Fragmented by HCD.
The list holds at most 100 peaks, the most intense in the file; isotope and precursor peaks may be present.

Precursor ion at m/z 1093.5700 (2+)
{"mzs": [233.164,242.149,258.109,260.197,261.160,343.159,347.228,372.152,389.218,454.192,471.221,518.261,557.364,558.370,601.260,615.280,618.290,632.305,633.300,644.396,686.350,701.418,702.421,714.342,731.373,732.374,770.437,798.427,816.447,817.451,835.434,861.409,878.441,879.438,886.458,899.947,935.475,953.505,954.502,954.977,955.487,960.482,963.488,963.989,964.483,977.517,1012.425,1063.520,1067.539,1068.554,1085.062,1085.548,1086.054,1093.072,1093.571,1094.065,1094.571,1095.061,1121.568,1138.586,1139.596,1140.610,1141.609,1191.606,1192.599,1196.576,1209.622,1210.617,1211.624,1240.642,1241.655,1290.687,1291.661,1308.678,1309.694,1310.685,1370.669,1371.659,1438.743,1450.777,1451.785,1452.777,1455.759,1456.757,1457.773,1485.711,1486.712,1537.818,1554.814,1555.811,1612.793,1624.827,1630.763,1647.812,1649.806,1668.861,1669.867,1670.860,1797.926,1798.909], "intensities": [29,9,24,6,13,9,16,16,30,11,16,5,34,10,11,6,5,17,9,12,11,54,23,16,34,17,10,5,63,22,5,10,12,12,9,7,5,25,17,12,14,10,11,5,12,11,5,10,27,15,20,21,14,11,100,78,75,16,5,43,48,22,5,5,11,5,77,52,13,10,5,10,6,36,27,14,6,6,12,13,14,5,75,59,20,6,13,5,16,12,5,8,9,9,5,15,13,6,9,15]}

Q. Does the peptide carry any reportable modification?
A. Yes, this peptide has deamidation on N13.

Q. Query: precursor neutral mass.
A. Result 2185.125 Da; calc: (m/z − 1.00728) × 2.

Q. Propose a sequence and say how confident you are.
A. FIQENVFVAANHN[+0.9840]GSPLSIK (99%)

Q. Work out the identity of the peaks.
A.
- a(2), 233.16
- int IQ, 242.15
- int QE, 258.11
- y(2), 260.20
- b(2), 261.16
- int ENV, 343.16
- y(3), 347.23
- int QEN, 372.15
- b(3), 389.22
- int QENV, 471.22
- b(4), 518.26
- y(5), 557.36
- y(5) isotope, 558.37
- b(5)-NH3, 615.28
- b(5), 632.31
- y(6), 644.40
- y(7), 701.42
- y(7) isotope, 702.42
- b(6)-NH3, 714.34
- b(6), 731.37
- b(6) isotope, 732.37
- y(8)-H2O, 798.43
- y(8), 816.45
- y(8) isotope, 817.45
- b(7)-NH3, 861.41
- b(7), 878.44
- b(7) isotope, 879.44
- y(9), 953.51
- y(9) isotope, 954.50
- b(18)-H2O(2+), 954.98
- b(18)-H2O(2+) isotope, 955.49
- b(8)-NH3, 960.48
- y(18)(2+), 963.49
- y(18)(2+) isotope, 963.99
- b(8), 977.52
- y(10), 1067.54
- p-NH3(2+), 1085.06
- p(2+), 1093.57
- p(2+) isotope, 1094.07
- p(2+) 2nd isotope, 1094.57
- y(11)-NH3, 1121.57
- y(11), 1138.59
- y(11) isotope, 1139.60
- y(12)-H2O, 1191.61
- y(12)-NH3, 1192.60
- y(12), 1209.62
- y(12) isotope, 1210.62
- y(12) 2nd isotope, 1211.62
- y(13)-H2O, 1290.69
- y(13)-NH3, 1291.66
- y(13), 1308.68
- b(12), 1370.67
- y(14)-NH3, 1438.74
- y(14), 1455.76
- y(14) isotope, 1456.76
- b(13), 1485.71
- y(15)-NH3, 1537.82
- y(15), 1554.81
- y(15) isotope, 1555.81
- y(16), 1668.86
- y(16) isotope, 1669.87
- y(16) 2nd isotope, 1670.86
- y(17), 1797.93

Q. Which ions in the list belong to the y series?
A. y2, y3, y5, y6, y7, y8, y9, y10, y11, y12, y13, y14, y15, y16, y17 and y18.

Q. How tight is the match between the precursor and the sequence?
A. Theory gives m/z 1093.5657; the error is then +4.0 ppm.